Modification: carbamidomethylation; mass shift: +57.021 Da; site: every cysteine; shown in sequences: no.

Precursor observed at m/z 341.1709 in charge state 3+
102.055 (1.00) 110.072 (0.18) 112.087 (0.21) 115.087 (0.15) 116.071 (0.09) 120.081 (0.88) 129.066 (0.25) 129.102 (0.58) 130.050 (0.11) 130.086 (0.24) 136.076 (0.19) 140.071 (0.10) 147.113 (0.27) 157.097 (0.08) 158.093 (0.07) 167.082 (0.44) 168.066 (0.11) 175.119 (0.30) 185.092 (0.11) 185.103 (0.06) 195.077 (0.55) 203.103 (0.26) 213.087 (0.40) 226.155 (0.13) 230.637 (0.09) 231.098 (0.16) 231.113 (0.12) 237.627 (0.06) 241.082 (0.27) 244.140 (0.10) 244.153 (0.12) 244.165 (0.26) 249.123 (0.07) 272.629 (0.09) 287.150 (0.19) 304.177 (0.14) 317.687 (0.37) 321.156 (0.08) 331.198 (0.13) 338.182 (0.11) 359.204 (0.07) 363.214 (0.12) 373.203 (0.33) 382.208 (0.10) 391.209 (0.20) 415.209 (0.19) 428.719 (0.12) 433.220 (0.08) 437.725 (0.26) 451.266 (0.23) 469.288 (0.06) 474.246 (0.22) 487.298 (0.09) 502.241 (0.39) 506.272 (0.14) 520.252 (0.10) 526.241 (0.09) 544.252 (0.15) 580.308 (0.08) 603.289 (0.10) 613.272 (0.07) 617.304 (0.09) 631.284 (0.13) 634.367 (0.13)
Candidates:
1) EEEFRSPK (0.99)
Modified residues: none
Molecular formula: C44H68N12O16
Calculated mass: 1020.4876 Da
Precursor mass error: +3.2 ppm
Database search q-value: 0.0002
Protein's organism: Equus caballus
Observed mass: 1020.491 Da
Order not shown by the fragments: none
Annotated peaks: 102.055 a1, 112.087 imm R-NH3, 120.081 imm F, 129.102 y1-H2O, 130.086 y1-NH3, 147.113 y1, 157.097 y3-H2O(2+), 226.155 y2-H2O, 231.098 a2, 241.082 b2-H2O, 244.153 y4(2+), 244.165 y2, 317.687 y5(2+), 331.198 y3, 373.203 y6-H2O(2+), 382.208 y6(2+), 391.209 internal FRS, 415.209 internal EFR-H2O, 433.220 internal EFR, 437.725 y7-H2O(2+), 469.288 y4-H2O, 487.298 y4, 520.252 internal EFRS, 634.367 y5

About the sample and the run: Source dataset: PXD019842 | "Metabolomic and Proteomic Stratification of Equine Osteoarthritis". Species: Equus caballus. Recorded for this sample: material: synovial fluid; extract: ProteoMiner depleted. Digested with trypsin. What were the spectra measured on? Q Exactive.